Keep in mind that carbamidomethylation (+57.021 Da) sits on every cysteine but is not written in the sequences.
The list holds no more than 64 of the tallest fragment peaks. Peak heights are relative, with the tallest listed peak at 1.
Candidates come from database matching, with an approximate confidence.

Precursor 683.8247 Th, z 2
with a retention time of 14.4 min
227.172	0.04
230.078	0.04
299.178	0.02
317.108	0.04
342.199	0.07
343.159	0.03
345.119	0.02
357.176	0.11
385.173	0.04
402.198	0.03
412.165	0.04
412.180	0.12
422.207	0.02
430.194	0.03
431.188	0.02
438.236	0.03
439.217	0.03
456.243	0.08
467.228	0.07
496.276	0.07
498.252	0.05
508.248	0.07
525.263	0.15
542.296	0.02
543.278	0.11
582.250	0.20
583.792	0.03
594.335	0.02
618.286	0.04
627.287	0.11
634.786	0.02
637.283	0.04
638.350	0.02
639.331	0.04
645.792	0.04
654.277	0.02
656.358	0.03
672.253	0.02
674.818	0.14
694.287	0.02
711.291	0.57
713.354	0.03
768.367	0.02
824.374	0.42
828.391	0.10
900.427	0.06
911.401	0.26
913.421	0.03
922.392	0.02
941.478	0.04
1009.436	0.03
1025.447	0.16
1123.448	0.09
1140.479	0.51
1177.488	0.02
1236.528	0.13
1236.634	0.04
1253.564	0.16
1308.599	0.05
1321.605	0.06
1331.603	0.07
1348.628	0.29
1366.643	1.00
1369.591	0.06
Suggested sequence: ILDNSIEDYER (prob. 99%)
Precursor error: -4.7 ppm | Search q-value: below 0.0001 | Measured neutral mass: 1365.635 Da | Residues whose order the peaks leave open: Y9-R11
What each peak is: b2 (227.172), internal DN (230.078), internal DNS (317.108), b3 (342.199), internal LDN (343.159), internal LDNS (430.194), b4-H2O (438.236), b4-NH3 (439.217), b4 (456.243), y3 (467.228), b5-H2O (525.263), b5 (543.278), y4 (582.250), y10-H2O++ (618.286), y10++ (627.287), b6-H2O (638.350), b6-NH3 (639.331), b6 (656.358), precursor-H2O++ (674.818), y5 (711.291), b7-NH3 (768.367), y6 (824.374), b8 (900.427), y7 (911.401), y8 (1025.447), y9-NH3 (1123.448), y9 (1140.479), y10-NH3 (1236.528), y10 (1253.564), precursor (1366.643)

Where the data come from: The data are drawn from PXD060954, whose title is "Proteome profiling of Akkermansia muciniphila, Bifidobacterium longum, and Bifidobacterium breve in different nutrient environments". Species sampled: Akkermansia muciniphila ATCC BAA-835. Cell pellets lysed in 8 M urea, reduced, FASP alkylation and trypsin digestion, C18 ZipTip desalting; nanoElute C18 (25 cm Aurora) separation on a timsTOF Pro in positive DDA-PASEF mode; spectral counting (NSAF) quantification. Enzyme: trypsin. The experiment used timsTOF Pro as its mass spectrometer.